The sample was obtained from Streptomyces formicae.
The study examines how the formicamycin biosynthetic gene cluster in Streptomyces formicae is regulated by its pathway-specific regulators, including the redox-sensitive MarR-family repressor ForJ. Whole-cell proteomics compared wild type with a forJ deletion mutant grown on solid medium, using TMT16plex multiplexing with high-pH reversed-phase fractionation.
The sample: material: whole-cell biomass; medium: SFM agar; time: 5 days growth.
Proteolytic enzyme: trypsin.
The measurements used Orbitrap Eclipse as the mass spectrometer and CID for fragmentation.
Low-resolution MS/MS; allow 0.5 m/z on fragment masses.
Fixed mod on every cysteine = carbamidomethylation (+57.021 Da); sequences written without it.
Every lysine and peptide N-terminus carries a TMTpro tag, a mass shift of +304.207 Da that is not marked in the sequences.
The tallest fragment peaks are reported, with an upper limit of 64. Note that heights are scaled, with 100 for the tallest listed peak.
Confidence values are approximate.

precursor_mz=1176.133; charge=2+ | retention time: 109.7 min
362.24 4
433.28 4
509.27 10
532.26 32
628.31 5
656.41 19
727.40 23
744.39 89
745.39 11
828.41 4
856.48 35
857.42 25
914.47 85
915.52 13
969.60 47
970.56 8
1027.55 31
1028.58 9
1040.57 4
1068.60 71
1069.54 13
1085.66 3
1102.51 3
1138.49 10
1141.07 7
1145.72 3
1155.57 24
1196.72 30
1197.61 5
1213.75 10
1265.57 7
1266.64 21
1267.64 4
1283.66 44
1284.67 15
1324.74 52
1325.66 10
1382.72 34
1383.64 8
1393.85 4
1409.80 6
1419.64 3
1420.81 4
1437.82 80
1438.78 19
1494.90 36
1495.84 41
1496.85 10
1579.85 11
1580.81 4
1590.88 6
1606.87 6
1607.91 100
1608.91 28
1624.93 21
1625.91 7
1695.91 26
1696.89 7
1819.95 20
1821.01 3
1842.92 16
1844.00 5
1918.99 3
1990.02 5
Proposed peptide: GFFAELVQQIGLPDVEER (confidence 99%)
Elemental formula: C101[13C]7H168N24[15N]2O32
Intensity explained: 97%
Cleavages seen: 14 of 17
Observed mass: 2350.251 Da
Order not fixed by the main ion series: P13-D14, E16-R18
Marked peaks: 1607.91 (b12), 744.39 (y6), 914.47 (y8), 1437.82 (b10), 1068.60 (b7), 1324.74 (b9), 969.60 (b6), 1283.66 (y11), 1495.84 (y13), 1494.90 (b11), 856.48 (b5), 1382.72 (y12), 532.26 (y4), 1027.55 (y9), 1196.72 (b8), 1608.91 (b12 iso1), 1695.91 (y15), 857.42 (y7), 1155.57 (y10), 727.40 (b4), 1266.64 (y11-NH3), 1624.93 (y14), 1819.95 (b14), 1438.78 (b10 iso1), 656.41 (b3), 1842.92 (y16), 1284.67 (y11 iso1), 915.52 (y8 iso1), 1069.54 (b7 iso1), 745.39 (y6 iso1), 1579.85 (a12), 1496.85 (y13 iso1), 509.27 (b2), 1325.66 (b9 iso1), 1138.49 (y10-NH3), 1028.58 (y9 iso1), 970.56 (b6 iso1), 1383.64 (y12 iso1), 1625.91 (y14 iso1), 1696.89 (y15 iso1), 1265.57 (y11-H2O), 1590.88 (b12-NH3), 1409.80 (a10), 1606.87 (y14-H2O), 1197.61 (b8 iso1), 1844.00 (y16 iso1), 1990.02 (y17), 628.31 (a3), 1267.64 (y11-NH3 iso1), 1040.57 (a7), 828.41 (a5), 1420.81 (b10-NH3), 362.24 (b1), 433.28 (y3), 1821.01 (b14 iso1), 1918.99 (b15)